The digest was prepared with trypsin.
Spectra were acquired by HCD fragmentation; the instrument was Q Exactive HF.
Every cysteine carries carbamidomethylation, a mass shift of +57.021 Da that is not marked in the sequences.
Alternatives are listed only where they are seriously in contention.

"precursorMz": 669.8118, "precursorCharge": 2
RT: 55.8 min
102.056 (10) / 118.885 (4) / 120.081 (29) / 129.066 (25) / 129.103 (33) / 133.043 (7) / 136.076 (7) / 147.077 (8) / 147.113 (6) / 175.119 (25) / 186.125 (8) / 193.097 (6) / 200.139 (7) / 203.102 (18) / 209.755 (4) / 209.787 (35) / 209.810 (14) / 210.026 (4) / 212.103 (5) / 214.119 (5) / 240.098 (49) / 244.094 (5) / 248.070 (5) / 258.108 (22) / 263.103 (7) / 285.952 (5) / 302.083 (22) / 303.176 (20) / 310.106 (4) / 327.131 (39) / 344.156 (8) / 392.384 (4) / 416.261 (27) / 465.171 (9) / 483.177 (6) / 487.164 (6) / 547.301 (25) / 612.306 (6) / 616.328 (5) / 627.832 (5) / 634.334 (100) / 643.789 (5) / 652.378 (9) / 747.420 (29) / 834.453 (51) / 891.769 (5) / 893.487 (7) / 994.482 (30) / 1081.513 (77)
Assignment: EQSCSISMLQR 99%
Modifications: only the fixed ones; Chemical formula: C52H91N17O20S2; Theoretical neutral mass: 1337.6068 Da; Precursor mass error: +1.7 ppm; Backbone bonds with an ion: 9 of 10; Source protein: DNA translocase FtsK (BSQ49_03335, A0A3Q8CY97); Protein positions: 713-723; Species: Liquorilactobacillus hordei; Precursor neutral mass: 1337.609 Da; Residues whose order the peaks leave open: E1-Q2
Labelled peaks:
a1 102.056
immonium C(cam) 133.043
y1 175.119
b2-H2O 240.098
SC internal 248.070
b2 258.108
y2 303.176
b3-H2O 327.131
y3 416.261
b4-H2O 487.164
y4 547.301
y5-H2O 616.328
y5 634.334
y6 747.420
y7 834.453
y8 994.482
y9 1081.513